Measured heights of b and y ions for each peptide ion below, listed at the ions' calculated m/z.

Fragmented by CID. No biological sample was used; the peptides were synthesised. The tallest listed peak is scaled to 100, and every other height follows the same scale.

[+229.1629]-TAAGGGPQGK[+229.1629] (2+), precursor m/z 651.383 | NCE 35
829.473|100 y7+
900.510|68 y8+
402.255|61 b2+
433.297|58 y2+
971.547|58 y9+
473.292|55 b3+
587.335|52 b5+
331.218|42 b1+
530.314|38 b4+
644.357|29 b6+
715.430|29 y5+
772.451|29 y6+
869.468|26 b8+
658.409|24 y4+
926.489|20 b9+
376.276|12 y1+
561.356|12 y3+
486.277|8 y9++
358.219|4 y5++
386.729|2 y6++

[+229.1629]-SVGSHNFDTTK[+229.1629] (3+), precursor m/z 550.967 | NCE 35
406.217|100 b6++
537.264|98 b8++
479.751|87 b7++
578.371|64 y3+
693.398|62 y4+
477.323|38 y2+
840.466|34 y5+
638.312|32 b10++
376.276|28 y1+
349.195|26 b5++
473.292|23 b3+
587.788|21 b9++
560.324|17 b4+
697.383|17 b5+
954.509|17 y6+
317.202|4 b1+
416.271|4 b2+
420.737|4 y5++
811.426|2 b6+

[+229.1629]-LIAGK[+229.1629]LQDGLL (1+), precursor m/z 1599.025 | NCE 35
1297.824|100 b8+
1467.930|32 b10+
941.655|15 b5+
1182.797|14 b7+
1354.846|13 b9+
1054.739|12 b6+
1143.693|7 y9+
1256.778|7 y10+
1072.656|6 y8+
1015.635|2 y7+
527.375|1 b3+

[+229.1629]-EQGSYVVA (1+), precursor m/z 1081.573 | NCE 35
893.457|100 b6+
794.388|74 b5+
992.525|50 b7+
631.325|32 b4+
487.271|17 b2+
544.293|12 b3+
359.213|11 b1+
723.367|2 y7+

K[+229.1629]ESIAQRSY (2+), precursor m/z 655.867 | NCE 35
574.340|100 b3+
487.308|62 b2+
521.814|59 b7++
824.426|58 y7+
565.330|45 b8++
758.461|39 b5+
687.424|38 b4+
886.520|30 b6+
624.310|20 y5+
553.273|7 y4+
269.113|6 y2+
425.214|6 y3+
737.394|6 y6+
443.763|3 b6++
953.469|3 y8+
379.734|1 b5++

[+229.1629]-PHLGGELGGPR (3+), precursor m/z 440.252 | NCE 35
464.282|100 b2+
410.729|79 b6++
386.215|67 y4+
742.384|60 y8+
467.271|51 b7++
499.299|37 y5+
289.187|24 b3++
685.363|24 y7+
317.697|22 b4++
232.645|21 b2++
428.238|18 y9++
495.782|15 b8++
329.193|13 y3+
346.208|12 b5++
628.341|7 y6+
820.451|7 b6+
577.366|6 b3+
855.468|5 y9+
524.293|4 b9++
250.153|3 y5++
272.172|2 y2+
496.767|2 y10++
634.387|2 b4+
691.409|2 b5+
175.119|1 y1+
572.819|1 b10++

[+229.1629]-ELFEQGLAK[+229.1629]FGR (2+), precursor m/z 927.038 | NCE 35
748.408|100 b4+
1105.668|60 y8+
977.609|53 y7+
876.466|52 b5+
359.213|47 b1+
747.935|45 y11++
472.297|44 b2+
1381.779|44 y10+
619.365|43 b3+
1234.711|40 y9+
1494.863|36 y11+
839.982|32 b11++
807.504|31 y5+
737.937|28 b9++
1046.572|26 b7+
736.467|23 y4+
811.471|22 b10++
1117.609|19 b8+
933.488|18 b6+
1678.957|18 b11+
1474.867|12 b9+
553.338|10 y8++
379.209|9 y3+
691.393|9 y10++
1621.935|6 b10+
920.588|4 y6+
617.859|3 y9++
489.308|2 y7++

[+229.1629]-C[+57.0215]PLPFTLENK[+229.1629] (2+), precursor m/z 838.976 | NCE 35
1287.751|100 y9+
1077.614|92 y7+
390.201|61 b1+
600.338|47 b3+
490.319|26 y2+
619.361|16 y3+
1187.633|16 b8+
732.445|12 y4+
487.254|9 b2+
539.311|9 y7++
376.276|8 y1+
945.507|7 b6+
1058.591|7 b7+
980.561|6 y6+
1301.676|6 b9+
490.784|4 y6++
1190.698|4 y8+
644.379|3 y9++
844.459|3 b5+
697.390|1 b4+
833.493|1 y5+